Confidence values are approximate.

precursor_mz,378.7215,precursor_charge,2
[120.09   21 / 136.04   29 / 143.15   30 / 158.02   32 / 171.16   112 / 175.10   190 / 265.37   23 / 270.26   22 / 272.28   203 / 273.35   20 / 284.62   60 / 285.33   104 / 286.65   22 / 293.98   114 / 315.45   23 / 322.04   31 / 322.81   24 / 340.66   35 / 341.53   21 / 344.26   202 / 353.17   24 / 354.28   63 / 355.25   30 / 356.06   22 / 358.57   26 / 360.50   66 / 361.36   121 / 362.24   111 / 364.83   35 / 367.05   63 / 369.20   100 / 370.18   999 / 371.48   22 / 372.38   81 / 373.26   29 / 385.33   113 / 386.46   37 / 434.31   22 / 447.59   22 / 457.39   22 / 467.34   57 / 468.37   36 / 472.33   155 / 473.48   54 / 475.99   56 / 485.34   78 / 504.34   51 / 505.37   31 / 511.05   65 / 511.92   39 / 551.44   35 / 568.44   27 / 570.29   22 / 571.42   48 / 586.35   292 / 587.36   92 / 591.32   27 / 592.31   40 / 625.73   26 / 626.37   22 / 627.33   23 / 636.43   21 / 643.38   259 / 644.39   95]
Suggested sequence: IGNSLPR [very strong, 99%]
Chemical formula: C32H57N11O10
Theoretical neutral mass: 755.4290 Da
Error: -0.7 ppm
Precursor neutral mass: 755.428 Da
Order not shown by the fragments: none
Ions assigned:
[120.09   21 "unassigned" / 136.04   29 "unassigned" / 143.15   30 "a2" / 158.02   32 "unassigned" / 171.16   112 "b2" / 175.10   190 "y1" / 265.37   23 "unassigned" / 270.26   22 "unassigned" / 272.28   203 "y2" / 273.35   20 "unassigned" / 284.62   60 "unassigned" / 285.33   104 "b3" / 286.65   22 "unassigned" / 293.98   114 "y5^2" / 315.45   23 "unassigned" / 322.04   31 "unassigned" / 322.81   24 "unassigned" / 340.66   35 "unassigned" / 341.53   21 "unassigned" / 344.26   202 "a4" / 353.17   24 "unassigned" / 354.28   63 "b4-H2O" / 355.25   30 "unassigned" / 356.06   22 "unassigned" / 358.57   26 "unassigned" / 360.50   66 "unassigned" / 361.36   121 "unassigned" / 362.24   111 "unassigned" / 364.83   35 "unassigned" / 367.05   63 "unassigned" / 369.20   100 "unassigned" / 370.18   999 "parent-H2O^2" / 371.48   22 "unassigned" / 372.38   81 "b4" / 373.26   29 "b4 13C" / 385.33   113 "y3" / 386.46   37 "y3 13C" / 434.31   22 "unassigned" / 447.59   22 "unassigned" / 457.39   22 "unassigned" / 467.34   57 "b5-H2O" / 468.37   36 "unassigned" / 472.33   155 "y4" / 473.48   54 "y4 13C" / 475.99   56 "unassigned" / 485.34   78 "b5" / 504.34   51 "unassigned" / 505.37   31 "unassigned" / 511.05   65 "unassigned" / 511.92   39 "unassigned" / 551.44   35 "unassigned" / 568.44   27 "y5-H2O" / 570.29   22 "unassigned" / 571.42   48 "unassigned" / 586.35   292 "y5" / 587.36   92 "y5 13C" / 591.32   27 "unassigned" / 592.31   40 "unassigned" / 625.73   26 "unassigned" / 626.37   22 "y6-NH3" / 627.33   23 "unassigned" / 636.43   21 "unassigned" / 643.38   259 "y6" / 644.39   95 "y6 13C"]

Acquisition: Organisms in this study: Bathymodiolus thermophilus and Bathymodiolus azoricus. Conditions of this sample: material: gill tissue. The protease here was trypsin. Fragments were measured at unit resolution, so match them within 0.5 m/z.